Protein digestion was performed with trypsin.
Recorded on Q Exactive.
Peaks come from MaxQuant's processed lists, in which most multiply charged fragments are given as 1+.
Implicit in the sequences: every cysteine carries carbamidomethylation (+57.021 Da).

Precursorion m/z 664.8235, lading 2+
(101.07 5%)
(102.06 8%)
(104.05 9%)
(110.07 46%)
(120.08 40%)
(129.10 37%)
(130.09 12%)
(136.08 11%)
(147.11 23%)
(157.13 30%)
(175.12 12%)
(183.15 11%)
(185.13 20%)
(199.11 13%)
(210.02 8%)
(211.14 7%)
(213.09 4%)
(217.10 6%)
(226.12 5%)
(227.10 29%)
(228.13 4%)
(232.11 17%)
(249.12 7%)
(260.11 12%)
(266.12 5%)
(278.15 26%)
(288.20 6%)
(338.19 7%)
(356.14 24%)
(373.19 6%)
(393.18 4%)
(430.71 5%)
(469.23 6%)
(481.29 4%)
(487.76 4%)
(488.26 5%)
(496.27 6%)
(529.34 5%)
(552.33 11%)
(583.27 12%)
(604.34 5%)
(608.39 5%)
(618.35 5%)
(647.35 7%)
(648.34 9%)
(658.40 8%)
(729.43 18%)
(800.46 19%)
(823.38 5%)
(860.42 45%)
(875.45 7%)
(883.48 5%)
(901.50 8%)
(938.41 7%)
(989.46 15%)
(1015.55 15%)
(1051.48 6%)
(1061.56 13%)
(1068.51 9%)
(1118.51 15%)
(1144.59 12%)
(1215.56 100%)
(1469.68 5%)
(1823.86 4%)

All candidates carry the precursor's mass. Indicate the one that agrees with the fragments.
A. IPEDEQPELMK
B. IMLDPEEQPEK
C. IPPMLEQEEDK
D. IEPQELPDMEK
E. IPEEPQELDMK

E. Matched b and y ions per candidate: 8 for A, 2 for B, 4 for C, 3 for D and 12 for E.

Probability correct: 99%
Marked peaks: 101.07 [immonium Q], 102.06 [immonium E], 104.05 [immonium M], 129.10 [y_1-H2O], 130.09 [y_1-NH3], 147.11 [y_1], 183.15 [a_2], 211.14 [b_2], 278.15 [y_2], 356.14 [internal PEE], 393.18 [y_3], 430.71 [y_7++], 469.23 [b_4], 583.27 [internal PQELD], 823.38 [b_7], 860.42 [y_7], 989.46 [y_8], 1051.48 [b_9], 1118.51 [y_9], 1215.56 [y_10]